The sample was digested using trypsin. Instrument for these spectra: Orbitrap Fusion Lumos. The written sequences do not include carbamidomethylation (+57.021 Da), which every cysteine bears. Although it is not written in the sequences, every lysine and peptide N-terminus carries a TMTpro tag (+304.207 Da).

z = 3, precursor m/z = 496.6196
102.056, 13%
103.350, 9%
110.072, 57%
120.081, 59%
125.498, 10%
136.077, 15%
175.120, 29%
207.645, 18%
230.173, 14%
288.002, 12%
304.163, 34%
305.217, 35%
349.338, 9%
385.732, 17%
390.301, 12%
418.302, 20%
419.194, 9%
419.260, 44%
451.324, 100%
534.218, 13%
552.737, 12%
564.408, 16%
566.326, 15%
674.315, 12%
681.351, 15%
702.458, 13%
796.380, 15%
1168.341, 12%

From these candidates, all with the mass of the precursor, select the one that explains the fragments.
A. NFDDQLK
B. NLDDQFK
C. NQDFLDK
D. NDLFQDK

It's A: NFDDQLK. Match counts for b and y ions: 6 for A, 2 for B, 2 for C and 2 for D.

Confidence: 0.99
Identified fragments:
451.324: y(1) +K
564.408: y(2) +L
419.260: b(1) +N
566.326: b(2) +F
681.351: b(3) +D
796.380: b(4) +D
120.081: imm. F
305.217: tag ion